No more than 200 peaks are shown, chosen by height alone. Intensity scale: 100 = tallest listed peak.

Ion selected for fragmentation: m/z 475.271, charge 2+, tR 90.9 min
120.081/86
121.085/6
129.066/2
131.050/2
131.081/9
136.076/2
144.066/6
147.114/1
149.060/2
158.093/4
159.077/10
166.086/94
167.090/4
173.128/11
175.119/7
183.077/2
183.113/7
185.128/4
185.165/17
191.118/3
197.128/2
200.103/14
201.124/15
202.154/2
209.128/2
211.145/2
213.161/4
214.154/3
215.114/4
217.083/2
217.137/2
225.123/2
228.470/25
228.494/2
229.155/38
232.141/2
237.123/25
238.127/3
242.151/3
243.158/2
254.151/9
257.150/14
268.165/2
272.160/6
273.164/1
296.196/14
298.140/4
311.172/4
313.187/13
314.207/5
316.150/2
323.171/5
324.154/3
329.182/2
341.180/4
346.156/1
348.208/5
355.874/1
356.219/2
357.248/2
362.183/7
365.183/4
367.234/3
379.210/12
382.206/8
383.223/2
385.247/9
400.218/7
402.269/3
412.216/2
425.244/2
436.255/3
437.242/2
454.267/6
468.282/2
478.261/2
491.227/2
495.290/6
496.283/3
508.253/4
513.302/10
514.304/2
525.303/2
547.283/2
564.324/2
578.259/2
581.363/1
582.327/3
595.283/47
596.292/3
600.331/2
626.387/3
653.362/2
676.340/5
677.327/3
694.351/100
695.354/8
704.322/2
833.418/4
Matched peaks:
166.09  y1
237.12  y2
324.15  y3
437.24  y4
201.12  b2
314.21  b3
385.25  b4
513.30  b5
626.39  b6
547.28  y5-18
183.11  b2-18
296.20  b3-18
367.23  b4-18
495.29  b5-18
496.28  b5-17
173.13  a2
357.25  a4
254.15  internal-SLA-18
272.16  internal-SLA
311.17  internal-QLS-18
313.19  internal-LAQ
329.18  internal-QLS
400.22  internal-SLAQ
120.08  immonium F
121.09  immonium F iso1
167.09  y1 iso1
238.13  y2 iso1
273.16  internal-SLA iso1
514.30  b5 iso1
Sequence: LSLAQLSAF
P(correct): 99%
Alternative assignments: -
Modified residues: none
Calculated monoisotopic mass: 948.5280 Da
Intensity explained: 43%
Cleavages seen: 7 of 8
Taxon: Homo sapiens
Order not shown by the fragments: L1-S2

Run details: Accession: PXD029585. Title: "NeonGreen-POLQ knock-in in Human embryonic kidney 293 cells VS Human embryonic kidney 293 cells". Organism(s): Homo sapiens. Sample details: strain: HEK-293T; material: nuclear extract; extract: mNeonGreen-Trap immunoprecipitation. Enzyme: trypsin. The instrument in this experiment was Orbitrap Exploris 480; ions were fragmented by HCD.